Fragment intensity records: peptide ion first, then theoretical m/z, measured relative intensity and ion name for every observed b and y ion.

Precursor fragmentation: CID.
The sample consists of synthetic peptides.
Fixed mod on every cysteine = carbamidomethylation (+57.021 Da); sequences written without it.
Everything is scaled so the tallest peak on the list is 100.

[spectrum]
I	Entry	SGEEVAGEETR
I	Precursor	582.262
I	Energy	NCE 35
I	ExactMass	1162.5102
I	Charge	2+
mz | Int. | annotation
:-: | :-: | :-:
274.1034 | 6 | b3
276.1666 | 4 | y2
403.1460 | 9 | b4
405.2092 | 11 | y3
445.7143 | 2 | y8^2
502.2144 | 35 | b5
510.2356 | 2 | y9^2
534.2518 | 8 | y4
538.7463 | 1 | y10^2
573.2515 | 100 | b6
591.2733 | 62 | y5
630.2729 | 4 | b7
662.3104 | 86 | y6
759.3156 | 4 | b8
761.3788 | 25 | y7
888.3582 | 7 | b9
890.4214 | 8 | y8
989.4058 | 3 | b10

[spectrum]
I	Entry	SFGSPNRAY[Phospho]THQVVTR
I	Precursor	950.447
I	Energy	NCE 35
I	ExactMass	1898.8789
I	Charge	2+
mz | Int. | annotation
:-: | :-: | :-:
375.2350 | 22 | y3
409.2012 | 2 | b8^2
474.3035 | 22 | y4
530.7160 | 4 | b9^2
542.2528 | 4 | y8^2
577.7714 | 2 | y9^2
590.2569 | 3 | b6
602.3621 | 19 | y5
649.7693 | 3 | b11^2
655.8219 | 16 | y10^2
712.8434 | 19 | y11^2
713.7986 | 26 | b12^2
739.4210 | 17 | y6
746.3580 | 11 | b7
761.3698 | 61 | y12^2
763.3328 | 21 | b13^2
804.8857 | 33 | y13^2
812.8670 | 9 | b14^2
817.3951 | 20 | b8
833.3965 | 100 | y14^2
840.4686 | 14 | y7
863.3909 | 11 | b15^2
906.9307 | 34 | y15^2
1060.4248 | 7 | b9
1083.4983 | 6 | y8
1154.5354 | 22 | y9
1161.4724 | 1 | b10
1298.5314 | 13 | b11
1310.6365 | 6 | y10
1426.5900 | 20 | b12
1521.7322 | 4 | y12
1525.6583 | 20 | b13
1608.7643 | 3 | y13
1624.7268 | 10 | b14
1725.7744 | 2 | b15

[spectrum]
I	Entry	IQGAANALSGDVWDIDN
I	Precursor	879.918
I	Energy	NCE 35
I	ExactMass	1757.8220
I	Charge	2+
mz | Int. | annotation
:-: | :-: | :-:
248.0877 | 3 | y2
299.1714 | 1 | b3
361.1718 | 7 | y3
370.2085 | 4 | b4
441.2456 | 5 | b5
476.1987 | 22 | y4
555.2885 | 6 | b6
626.3256 | 14 | b7
662.2780 | 54 | y5
739.4097 | 69 | b8
761.3464 | 17 | y6
826.4418 | 27 | b9
933.3948 | 34 | y8
998.4902 | 23 | b11
1020.4269 | 100 | y9
1097.5586 | 74 | b12
1133.5110 | 26 | y10
1204.5481 | 12 | y11
1283.6378 | 54 | b13
1318.5909 | 8 | y12
1389.6281 | 5 | y13
1398.6648 | 27 | b14
1511.7489 | 53 | b15
1517.6866 | 2 | y15
1626.7759 | 7 | b16

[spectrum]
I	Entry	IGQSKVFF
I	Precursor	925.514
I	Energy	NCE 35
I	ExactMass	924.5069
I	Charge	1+
mz | Int. | annotation
:-: | :-: | :-:
299.1714 | 3 | b3
386.2034 | 5 | b4
514.2984 | 20 | b5
540.3181 | 5 | y4
613.3668 | 70 | b6
627.3501 | 6 | y5
755.4086 | 2 | y6
760.4352 | 100 | b7
812.4301 | 3 | y7